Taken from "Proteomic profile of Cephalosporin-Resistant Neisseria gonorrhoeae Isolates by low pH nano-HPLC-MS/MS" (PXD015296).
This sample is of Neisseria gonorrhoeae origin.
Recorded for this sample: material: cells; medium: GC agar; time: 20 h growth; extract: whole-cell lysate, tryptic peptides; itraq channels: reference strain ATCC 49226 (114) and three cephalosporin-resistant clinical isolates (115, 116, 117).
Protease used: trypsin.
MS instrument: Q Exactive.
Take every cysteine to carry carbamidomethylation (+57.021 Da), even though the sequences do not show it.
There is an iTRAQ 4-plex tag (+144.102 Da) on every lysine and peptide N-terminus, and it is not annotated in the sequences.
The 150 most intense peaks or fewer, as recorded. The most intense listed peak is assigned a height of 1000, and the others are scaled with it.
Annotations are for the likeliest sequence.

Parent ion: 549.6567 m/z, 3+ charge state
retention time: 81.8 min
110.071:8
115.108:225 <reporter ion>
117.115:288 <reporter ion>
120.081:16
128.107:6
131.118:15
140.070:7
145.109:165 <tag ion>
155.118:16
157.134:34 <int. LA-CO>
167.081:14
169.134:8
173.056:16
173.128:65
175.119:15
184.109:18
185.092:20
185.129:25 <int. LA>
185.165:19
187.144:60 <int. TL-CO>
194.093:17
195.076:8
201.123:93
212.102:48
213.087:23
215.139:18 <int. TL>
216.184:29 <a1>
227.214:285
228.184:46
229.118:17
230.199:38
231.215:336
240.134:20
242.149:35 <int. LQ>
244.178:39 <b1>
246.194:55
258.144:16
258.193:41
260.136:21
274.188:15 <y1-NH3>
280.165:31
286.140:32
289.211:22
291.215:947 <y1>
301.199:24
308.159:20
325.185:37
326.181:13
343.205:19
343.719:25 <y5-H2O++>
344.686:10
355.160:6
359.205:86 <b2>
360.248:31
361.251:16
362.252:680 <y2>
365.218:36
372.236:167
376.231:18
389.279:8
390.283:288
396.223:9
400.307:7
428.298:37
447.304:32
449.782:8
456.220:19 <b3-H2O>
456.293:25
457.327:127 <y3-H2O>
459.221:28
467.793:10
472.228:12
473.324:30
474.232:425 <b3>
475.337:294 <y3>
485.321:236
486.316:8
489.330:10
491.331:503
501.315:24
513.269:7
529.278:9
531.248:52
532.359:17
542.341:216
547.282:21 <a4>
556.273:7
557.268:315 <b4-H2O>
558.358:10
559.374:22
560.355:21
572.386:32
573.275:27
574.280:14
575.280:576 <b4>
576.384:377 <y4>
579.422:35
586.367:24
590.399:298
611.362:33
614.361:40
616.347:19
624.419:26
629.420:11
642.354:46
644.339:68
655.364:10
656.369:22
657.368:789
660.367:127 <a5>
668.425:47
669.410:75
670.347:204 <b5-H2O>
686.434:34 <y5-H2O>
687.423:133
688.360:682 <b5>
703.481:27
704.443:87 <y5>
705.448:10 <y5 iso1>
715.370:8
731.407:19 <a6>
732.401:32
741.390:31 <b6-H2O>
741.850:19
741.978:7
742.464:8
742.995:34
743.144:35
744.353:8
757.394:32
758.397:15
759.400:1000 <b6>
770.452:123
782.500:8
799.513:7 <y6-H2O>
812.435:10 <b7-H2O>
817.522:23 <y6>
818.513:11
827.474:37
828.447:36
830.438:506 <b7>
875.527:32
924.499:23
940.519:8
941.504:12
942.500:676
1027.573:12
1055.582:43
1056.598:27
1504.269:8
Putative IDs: {"VDDTLAALQTLAK": "very high"}
Elemental formula: C67[13C]6H127N17[15N]2O23
Precursor mass error: -0.7 ppm
Intensity explained: 54%
Backbone bonds with an ion: 12 of 12
Neutral mass: 1645.948 Da